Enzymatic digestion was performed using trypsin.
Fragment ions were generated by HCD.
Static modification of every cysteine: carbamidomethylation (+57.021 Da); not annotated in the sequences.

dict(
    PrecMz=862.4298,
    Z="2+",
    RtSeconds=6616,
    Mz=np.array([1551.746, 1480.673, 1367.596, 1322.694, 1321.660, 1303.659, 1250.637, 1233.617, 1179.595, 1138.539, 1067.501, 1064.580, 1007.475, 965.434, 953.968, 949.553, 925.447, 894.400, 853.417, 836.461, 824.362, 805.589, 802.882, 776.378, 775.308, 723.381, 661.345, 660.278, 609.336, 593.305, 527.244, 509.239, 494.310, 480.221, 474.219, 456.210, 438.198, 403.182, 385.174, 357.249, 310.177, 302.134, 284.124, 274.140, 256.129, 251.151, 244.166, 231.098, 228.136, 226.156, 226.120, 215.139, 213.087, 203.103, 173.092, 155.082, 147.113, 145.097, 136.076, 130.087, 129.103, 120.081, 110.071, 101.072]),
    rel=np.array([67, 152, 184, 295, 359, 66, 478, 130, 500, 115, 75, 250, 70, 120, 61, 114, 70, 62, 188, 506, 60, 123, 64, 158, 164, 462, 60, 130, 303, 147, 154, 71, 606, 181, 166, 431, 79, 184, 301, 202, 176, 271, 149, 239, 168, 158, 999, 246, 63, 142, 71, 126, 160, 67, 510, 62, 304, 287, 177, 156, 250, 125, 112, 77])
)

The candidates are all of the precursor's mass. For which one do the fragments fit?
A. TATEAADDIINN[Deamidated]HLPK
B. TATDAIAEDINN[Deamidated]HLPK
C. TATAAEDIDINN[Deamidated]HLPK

Choose A, TATEAADDIINN[Deamidated]HLPK. How many b and y ions match? 23 for A, 13 for B and 16 for C.

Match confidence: confident, 98%
Identified fragments:
110.071  imm(H)
129.103  y1-18
130.087  y1-17
145.097  a2
147.113  y1
155.082  b2-18
173.092  b2
203.103  internal TE-28
213.087  internal TE-18
226.156  y2-18
228.136  internal IN
231.098  internal TE
244.166  y2
251.151  internal HL
256.129  b3-18
274.140  b3
284.124  internal ATE-18
302.134  internal ATE
357.249  y3
385.174  b4-18
403.182  b4
456.210  b5-18
474.219  b5
480.221  internal INN[Deamidated]H
494.310  y4
527.244  b6-18
609.336  y5
660.278  b7
661.345  y12^2
723.381  y6
775.308  b8
776.378  y14^2
836.461  y7
853.417  precursor-18^2
949.553  y8
1064.580  y9
1179.595  y10
1233.617  y11-17
1250.637  y11
1303.659  y12-18
1321.660  y12
1367.596  b13
1480.673  b14
1551.746  y14